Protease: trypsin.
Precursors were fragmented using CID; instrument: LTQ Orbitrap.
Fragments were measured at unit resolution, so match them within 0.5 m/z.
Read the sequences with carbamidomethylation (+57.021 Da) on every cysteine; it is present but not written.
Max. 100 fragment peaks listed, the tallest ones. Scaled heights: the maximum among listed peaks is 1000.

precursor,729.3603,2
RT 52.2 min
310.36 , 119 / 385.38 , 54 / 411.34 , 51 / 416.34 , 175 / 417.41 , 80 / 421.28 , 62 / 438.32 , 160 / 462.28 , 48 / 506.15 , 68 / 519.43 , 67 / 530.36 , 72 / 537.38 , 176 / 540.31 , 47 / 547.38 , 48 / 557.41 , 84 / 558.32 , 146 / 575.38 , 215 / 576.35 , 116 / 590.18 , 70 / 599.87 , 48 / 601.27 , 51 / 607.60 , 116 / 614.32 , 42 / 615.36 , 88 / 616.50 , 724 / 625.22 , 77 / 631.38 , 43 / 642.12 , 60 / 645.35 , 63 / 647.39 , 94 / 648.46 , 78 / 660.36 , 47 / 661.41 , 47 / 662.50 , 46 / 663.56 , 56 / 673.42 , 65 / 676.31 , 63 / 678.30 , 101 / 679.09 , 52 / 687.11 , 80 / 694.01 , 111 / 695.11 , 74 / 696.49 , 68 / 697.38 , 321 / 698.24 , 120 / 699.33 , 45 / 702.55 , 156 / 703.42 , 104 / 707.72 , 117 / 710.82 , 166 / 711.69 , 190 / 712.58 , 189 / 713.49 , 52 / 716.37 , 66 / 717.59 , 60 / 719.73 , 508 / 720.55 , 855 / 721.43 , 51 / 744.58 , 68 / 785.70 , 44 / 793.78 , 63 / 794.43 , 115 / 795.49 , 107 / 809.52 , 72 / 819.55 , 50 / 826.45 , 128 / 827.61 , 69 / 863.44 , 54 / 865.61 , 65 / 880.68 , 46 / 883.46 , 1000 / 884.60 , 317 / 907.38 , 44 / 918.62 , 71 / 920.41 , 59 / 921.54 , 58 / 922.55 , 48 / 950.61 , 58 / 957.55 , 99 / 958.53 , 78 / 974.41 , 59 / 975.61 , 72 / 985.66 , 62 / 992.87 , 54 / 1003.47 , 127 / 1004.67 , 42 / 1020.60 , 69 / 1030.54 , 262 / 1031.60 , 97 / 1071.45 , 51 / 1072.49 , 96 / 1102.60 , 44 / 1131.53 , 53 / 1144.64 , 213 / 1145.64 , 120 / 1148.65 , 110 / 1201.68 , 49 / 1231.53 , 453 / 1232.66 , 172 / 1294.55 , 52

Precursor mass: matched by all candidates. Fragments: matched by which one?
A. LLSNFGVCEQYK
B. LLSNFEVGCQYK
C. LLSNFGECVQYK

C, sequence LLSNFGECVQYK. The counts of b and y ions that match are 11 for A, 10 for B and 14 for C.

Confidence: 99%
Fragment matches: y2 (310.36); b4-NH3 (411.34); y3-NH3 (421.28); y3 (438.32); y4-H2O (519.43); y4 (537.38); a5 (547.38); b5-H2O (557.41); b5-NH3 (558.32); b5 (575.38); b6-H2O (614.32); b6-NH3 (615.36); y10 2+ (616.50); y5 (697.38); y5 isotope (698.24); parent-H2O 2+ (720.55); y6 (826.45); y6 isotope (827.61); y7 (883.46); y7 isotope (884.60); b9-NH3 (1003.47); b9 (1020.60); y8 (1030.54); y8 isotope (1031.60); b10-NH3 (1131.53); y9 (1144.64); y9 isotope (1145.64); b10 (1148.65); y10 (1231.53); y10 isotope (1232.66); b11-NH3 (1294.55)